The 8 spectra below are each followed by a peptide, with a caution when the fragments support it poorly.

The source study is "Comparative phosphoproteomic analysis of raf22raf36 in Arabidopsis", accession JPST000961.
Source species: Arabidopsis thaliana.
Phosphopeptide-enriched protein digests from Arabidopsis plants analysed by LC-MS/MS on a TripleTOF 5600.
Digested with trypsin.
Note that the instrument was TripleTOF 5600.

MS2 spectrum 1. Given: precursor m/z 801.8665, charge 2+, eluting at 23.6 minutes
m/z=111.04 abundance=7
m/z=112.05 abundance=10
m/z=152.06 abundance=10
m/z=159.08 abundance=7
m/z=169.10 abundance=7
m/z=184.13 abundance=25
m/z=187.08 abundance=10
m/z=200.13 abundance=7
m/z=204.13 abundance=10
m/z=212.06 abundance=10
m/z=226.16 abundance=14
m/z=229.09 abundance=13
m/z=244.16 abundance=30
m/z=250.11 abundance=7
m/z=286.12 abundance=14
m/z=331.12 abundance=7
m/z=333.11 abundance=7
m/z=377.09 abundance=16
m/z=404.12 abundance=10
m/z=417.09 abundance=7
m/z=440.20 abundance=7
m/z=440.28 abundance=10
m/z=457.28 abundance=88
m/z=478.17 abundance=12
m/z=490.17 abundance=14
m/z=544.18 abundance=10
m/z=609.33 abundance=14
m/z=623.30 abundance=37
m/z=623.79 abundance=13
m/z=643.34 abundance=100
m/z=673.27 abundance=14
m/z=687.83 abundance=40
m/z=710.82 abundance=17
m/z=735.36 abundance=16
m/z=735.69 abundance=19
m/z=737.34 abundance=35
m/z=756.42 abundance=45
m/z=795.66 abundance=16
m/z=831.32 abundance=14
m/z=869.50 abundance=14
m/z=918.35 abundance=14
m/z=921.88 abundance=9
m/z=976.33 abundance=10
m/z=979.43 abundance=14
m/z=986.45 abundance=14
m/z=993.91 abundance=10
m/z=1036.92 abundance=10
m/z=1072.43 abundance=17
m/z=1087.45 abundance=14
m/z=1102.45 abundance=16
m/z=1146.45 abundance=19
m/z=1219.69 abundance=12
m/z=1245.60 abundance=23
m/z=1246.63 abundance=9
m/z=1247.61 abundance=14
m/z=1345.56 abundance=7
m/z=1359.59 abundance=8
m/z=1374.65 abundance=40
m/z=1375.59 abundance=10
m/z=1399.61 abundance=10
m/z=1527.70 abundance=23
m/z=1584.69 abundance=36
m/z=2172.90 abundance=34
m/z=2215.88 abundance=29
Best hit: NNPC[Glutathione]LIGEPGVGK (85%)
Fragment annotation: y2 (204.13); b2 (229.09); y5 (457.28); y7 (643.34); y11++ (687.83); y8 (756.42); y9 (869.50); b8 (1146.45); y11 (1374.65); b11 (1399.61)

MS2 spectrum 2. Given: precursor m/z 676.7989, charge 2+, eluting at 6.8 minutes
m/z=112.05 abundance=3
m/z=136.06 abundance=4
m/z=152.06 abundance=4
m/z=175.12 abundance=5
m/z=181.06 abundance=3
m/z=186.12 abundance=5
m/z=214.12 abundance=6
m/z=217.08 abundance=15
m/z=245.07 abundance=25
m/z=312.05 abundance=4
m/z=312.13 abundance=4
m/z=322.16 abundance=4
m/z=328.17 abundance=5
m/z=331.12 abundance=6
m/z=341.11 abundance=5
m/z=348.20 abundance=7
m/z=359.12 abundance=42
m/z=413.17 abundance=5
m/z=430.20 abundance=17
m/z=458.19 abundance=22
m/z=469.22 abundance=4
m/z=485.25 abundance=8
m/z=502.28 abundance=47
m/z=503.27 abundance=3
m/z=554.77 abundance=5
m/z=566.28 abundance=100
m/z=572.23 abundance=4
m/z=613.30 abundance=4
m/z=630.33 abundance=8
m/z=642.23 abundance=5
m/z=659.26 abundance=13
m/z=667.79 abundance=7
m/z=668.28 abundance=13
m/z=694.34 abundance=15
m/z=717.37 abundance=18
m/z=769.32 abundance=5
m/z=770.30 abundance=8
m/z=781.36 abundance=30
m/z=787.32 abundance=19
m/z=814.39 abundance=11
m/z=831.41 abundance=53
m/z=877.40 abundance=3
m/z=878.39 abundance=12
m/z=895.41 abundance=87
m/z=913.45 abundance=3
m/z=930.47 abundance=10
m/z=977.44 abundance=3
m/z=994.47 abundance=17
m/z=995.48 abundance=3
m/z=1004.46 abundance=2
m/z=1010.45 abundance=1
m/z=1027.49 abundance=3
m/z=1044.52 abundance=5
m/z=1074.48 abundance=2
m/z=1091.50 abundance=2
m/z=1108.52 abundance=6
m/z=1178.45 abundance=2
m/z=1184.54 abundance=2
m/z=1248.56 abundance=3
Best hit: DENVNSQPFM[Oxidation]R (99%)
Specificity: one end was not made by the enzyme
Fragment annotation: y1 (175.12); internal-NV-CO (186.12); internal-NV (214.12); a2 (217.08); b2 (245.07); y2 (322.16); a3 (331.12); b3-H2O (341.11); b3 (359.12); a4 (430.20); b4 (458.19); y3 (469.22); y4-CH4SO (502.28); y9++ (554.77); y4 (566.28); b5 (572.23); b6-NH3 (642.23); b6 (659.26); prec-H2O++ (667.79); prec-NH3++ (668.28); y5 (694.34); y6-CH4SO (717.37); b7-H2O (769.32); b7-NH3 (770.30); y6 (781.36); b7 (787.32); y7-CH4SO (831.41); y7-H2O (877.40); y7-NH3 (878.39); y7 (895.41); y8-NH3 (977.44); y8 (994.47); y9-CH4SO (1044.52); y9-NH3 (1091.50); y9 (1108.52)

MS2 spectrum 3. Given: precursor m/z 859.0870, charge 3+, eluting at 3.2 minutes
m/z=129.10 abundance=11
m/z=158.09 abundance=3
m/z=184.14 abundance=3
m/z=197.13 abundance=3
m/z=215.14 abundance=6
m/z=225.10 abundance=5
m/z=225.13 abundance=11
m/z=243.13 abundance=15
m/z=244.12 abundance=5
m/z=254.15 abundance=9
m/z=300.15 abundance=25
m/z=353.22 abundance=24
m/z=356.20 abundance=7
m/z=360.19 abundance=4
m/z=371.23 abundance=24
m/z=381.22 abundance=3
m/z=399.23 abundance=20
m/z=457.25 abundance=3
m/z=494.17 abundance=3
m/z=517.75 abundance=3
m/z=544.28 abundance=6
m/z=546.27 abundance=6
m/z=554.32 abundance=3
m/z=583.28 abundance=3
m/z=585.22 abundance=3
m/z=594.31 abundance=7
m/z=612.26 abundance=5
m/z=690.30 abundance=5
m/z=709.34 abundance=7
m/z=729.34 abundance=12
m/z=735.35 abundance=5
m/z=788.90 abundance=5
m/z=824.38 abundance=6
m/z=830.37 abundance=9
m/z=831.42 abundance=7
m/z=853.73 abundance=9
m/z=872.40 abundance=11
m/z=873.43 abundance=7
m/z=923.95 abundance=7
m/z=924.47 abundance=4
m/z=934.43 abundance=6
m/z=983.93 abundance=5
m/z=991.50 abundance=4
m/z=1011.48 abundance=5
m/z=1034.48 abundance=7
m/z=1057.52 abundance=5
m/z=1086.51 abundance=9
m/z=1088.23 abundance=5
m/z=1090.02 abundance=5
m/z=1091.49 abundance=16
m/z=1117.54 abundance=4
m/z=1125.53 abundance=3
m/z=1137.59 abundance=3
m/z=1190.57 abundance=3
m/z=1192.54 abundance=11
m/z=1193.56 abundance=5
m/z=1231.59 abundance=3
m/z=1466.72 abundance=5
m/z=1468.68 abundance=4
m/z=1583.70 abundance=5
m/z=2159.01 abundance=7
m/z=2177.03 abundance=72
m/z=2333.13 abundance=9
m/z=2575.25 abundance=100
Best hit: ELGVPIVM[Oxidation]HDYLTGGFTANTSLSH (98%)
Specificity: one end was not made by the enzyme
Fragment annotation: internal-VP (197.13); a2 (215.14); y2-H2O (225.10); b2-H2O (225.13); b3 (300.15); y3 (356.20); internal-IVM[Oxidation] (360.19); a4 (371.23); b4-H2O (381.22); b4 (399.23); internal-PIVM[Oxidation] (457.25); y10++ (517.75); y5 (544.28); y11++ (546.27); internal-PIVM[Oxidation]H (594.31); y7 (729.34); b16++ (873.43); b17++ (923.95); y17++ (934.43); y18++ (983.93); y10 (1034.48); y11 (1091.49); y12 (1192.54); b13-H2O (1466.72); y14 (1468.68); y15 (1583.70); y20-H2O (2159.01); y20 (2177.03); b22 (2333.13)

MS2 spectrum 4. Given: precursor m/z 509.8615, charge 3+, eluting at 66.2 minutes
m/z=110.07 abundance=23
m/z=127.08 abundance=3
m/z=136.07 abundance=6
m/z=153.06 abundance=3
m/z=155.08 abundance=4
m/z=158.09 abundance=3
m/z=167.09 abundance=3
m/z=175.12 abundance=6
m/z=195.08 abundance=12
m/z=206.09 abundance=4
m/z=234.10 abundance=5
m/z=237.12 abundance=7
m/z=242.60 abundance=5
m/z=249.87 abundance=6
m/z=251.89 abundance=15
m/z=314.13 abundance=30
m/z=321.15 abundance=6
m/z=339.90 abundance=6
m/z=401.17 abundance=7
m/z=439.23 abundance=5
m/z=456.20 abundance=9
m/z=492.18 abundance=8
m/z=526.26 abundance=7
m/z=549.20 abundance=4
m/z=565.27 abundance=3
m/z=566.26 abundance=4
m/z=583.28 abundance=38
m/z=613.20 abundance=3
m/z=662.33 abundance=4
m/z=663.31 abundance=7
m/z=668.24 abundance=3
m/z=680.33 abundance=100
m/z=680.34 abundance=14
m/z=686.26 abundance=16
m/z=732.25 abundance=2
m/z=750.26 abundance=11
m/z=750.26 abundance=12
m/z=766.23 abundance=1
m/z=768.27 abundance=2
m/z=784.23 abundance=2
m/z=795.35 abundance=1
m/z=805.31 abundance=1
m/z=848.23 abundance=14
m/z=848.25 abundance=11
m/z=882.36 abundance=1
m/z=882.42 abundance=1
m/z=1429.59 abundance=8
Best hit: HGHS[Phospho]M[Oxidation]SDPGSTYR (70%) or HGHSM[Oxidation]S[Phospho]DPGSTYR (25%)
Fragment annotation for the leading candidate: H immonium (110.07); internal-PG-CO (127.08); Y immonium (136.07); internal-PG (155.08); y1-NH3 (158.09); a2 (167.09); y1 (175.12); b2 (195.08); b3-H2O (314.13); y2-NH3 (321.15); b4-H3PO4 (401.17); y3 (439.23); y4 (526.26); y5-H2O (565.27); y5-NH3 (566.26); y5 (583.28); y6-H2O (662.33); y6-NH3 (663.31); y6 (680.33); b7-H3PO4 (750.26); b7-CH4SO (784.23); y7 (795.35); b7 (848.23)

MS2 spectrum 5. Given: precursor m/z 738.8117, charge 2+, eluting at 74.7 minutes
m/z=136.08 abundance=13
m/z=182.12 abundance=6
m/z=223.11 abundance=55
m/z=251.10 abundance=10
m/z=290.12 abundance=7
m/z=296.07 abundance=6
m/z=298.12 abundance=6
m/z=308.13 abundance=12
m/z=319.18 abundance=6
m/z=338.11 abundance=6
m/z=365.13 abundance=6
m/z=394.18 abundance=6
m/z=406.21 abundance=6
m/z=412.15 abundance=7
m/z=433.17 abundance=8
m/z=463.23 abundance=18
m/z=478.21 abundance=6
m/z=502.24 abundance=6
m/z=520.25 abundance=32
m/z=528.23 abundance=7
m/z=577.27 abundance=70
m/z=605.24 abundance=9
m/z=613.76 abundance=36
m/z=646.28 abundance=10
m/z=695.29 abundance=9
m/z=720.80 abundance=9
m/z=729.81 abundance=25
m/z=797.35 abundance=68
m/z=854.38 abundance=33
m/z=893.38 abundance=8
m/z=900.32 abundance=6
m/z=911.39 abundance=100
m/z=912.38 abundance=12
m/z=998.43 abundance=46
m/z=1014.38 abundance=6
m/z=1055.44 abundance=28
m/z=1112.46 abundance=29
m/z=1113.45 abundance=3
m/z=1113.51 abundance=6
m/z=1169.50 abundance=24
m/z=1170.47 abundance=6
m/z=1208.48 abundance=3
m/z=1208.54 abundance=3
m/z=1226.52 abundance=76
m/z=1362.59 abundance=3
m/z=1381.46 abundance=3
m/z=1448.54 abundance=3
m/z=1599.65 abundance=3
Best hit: SYGGGGSGGGYGGGSGSR (99%)
Specificity: one end was not made by the enzyme
Fragment annotation: Y immonium (136.08); a2 (223.11); b2 (251.10); b3 (308.13); y5 (463.23); y6-H2O (502.24); y6 (520.25); y13++ (528.23); y7 (577.27); b8-H2O (605.24); y16++ (613.76); y17++ (695.29); prec-H2O++ (729.81); y9 (797.35); y10 (854.38); y11-H2O (893.38); y11 (911.39); y12 (998.43); b13 (1014.38); y13 (1055.44); y14 (1112.46); y15 (1169.50); y16 (1226.52)

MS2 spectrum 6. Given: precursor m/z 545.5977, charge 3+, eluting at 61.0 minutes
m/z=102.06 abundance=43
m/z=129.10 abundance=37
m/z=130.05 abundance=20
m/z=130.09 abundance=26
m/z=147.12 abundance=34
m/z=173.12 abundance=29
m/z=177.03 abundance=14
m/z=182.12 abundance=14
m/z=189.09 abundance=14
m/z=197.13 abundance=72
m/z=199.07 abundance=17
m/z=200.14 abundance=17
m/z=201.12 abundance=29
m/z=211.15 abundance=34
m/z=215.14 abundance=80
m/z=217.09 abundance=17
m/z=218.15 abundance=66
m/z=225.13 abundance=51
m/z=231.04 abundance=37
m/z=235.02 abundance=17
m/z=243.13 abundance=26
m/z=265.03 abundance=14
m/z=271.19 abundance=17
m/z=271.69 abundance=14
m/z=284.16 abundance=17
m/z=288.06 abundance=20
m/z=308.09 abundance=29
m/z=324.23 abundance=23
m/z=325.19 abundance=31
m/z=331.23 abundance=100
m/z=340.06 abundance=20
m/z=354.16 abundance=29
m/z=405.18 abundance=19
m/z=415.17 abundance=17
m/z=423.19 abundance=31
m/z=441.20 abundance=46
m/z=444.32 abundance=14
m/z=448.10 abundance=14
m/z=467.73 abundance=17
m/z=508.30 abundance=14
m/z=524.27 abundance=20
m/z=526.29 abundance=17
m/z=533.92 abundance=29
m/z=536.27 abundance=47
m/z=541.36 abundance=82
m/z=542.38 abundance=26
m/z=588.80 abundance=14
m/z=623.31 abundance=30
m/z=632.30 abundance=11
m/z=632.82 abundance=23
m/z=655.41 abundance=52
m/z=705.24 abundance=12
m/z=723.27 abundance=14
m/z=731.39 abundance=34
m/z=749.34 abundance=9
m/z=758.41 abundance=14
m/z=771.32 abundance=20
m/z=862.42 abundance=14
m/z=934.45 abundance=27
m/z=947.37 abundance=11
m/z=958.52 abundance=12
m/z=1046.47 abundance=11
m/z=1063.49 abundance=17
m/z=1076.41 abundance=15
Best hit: ELESIC[Glutathione]NPIIAK (90%)
Fragment annotation: a1 (102.06); y1-H2O (129.10); y1-NH3 (130.09); y1 (147.12); y2-H2O (200.14); y2-NH3 (201.12); internal-PI (211.15); a2 (215.14); y2 (218.15); b2-H2O (225.13); b2 (243.13); y5++ (271.19); internal-PII (324.23); internal-NPI (325.19); y3 (331.23); b3-H2O (354.16); b4-H2O (441.20); y4 (444.32); y5 (541.36); y8++ (588.80); y9-H2O++ (623.31); y9++ (632.30); y6 (655.41); y7-NH3 (1046.47); y7 (1063.49); b7-H2O (1076.41)

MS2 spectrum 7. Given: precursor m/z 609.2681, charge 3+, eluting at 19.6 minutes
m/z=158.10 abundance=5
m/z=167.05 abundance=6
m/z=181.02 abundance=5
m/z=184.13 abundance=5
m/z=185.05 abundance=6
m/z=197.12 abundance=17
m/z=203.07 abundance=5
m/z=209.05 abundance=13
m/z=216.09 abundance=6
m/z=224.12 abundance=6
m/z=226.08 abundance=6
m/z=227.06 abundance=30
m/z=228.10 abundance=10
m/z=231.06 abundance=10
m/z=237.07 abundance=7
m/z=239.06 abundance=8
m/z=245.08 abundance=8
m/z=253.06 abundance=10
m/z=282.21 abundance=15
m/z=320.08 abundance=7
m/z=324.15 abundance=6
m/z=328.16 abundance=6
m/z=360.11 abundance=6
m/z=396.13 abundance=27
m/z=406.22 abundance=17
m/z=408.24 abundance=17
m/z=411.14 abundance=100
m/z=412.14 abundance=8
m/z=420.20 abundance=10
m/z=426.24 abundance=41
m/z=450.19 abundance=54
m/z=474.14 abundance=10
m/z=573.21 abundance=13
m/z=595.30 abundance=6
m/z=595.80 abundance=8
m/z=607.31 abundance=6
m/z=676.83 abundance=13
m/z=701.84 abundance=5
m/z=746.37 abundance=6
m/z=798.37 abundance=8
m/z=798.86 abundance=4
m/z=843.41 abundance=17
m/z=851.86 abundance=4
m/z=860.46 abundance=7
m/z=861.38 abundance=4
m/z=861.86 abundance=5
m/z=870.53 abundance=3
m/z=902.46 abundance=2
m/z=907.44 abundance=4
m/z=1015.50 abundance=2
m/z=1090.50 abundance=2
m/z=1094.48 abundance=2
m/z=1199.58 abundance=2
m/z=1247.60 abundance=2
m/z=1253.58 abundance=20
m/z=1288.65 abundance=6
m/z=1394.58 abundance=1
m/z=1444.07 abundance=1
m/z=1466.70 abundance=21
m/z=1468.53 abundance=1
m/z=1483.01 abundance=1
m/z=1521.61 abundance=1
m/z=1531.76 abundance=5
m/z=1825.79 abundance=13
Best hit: DDENVNSQPFM[Dioxidation]RWR (25%) or DDENVNSQPFMRW[Dioxidation]R (10%)
Fragment annotation for the leading candidate: b2 (231.06); b3 (360.11); b4 (474.14); b5 (573.21); y10++ (676.83); y12++ (798.37); y9 (1253.58); y11 (1466.70); prec (1825.79)

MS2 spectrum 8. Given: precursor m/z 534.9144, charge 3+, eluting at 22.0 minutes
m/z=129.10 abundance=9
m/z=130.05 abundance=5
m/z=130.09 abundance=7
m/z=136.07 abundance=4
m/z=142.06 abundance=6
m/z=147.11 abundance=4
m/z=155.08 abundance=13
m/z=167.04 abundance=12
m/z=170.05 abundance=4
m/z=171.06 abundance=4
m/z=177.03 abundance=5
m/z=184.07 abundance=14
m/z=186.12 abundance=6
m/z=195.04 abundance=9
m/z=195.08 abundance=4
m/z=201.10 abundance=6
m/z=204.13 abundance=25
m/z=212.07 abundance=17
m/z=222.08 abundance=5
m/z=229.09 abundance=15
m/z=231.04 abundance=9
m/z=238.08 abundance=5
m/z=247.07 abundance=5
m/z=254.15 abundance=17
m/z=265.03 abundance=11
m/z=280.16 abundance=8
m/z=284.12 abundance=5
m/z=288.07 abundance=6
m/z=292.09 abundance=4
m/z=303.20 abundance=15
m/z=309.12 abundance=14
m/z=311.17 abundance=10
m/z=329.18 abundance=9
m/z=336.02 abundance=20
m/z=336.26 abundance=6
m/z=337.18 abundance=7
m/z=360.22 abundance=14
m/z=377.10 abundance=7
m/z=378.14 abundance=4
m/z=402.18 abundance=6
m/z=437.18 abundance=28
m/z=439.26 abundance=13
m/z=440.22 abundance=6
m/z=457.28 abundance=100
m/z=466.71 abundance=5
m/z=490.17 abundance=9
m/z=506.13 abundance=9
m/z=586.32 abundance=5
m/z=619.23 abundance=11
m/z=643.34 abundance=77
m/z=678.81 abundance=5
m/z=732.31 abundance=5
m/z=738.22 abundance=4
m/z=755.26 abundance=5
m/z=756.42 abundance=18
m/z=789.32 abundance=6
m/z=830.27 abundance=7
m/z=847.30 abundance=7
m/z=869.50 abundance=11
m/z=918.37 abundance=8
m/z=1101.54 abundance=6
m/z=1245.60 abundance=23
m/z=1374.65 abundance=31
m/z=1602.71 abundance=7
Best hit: NNPC[Glutathione]LIGEPGVGK (90%)
Fragment annotation: y1-NH3 (130.09); y1 (147.11); internal-PG (155.08); y2-H2O (186.12); a2 (201.10); y2 (204.13); b2-NH3 (212.07); b2 (229.09); internal-PGV (254.15); internal-GEP (284.12); y3 (303.20); b3-NH3 (309.12); y4 (360.22); y5 (457.28); y6 (586.32); y7 (643.34); y11-H2O++ (678.81); internal-PC[Glutathione]LI (732.31); y8 (756.42); internal-PC[Glutathione]LIG (789.32); b5-NH3 (830.27); b5 (847.30); y9 (869.50); y11 (1374.65)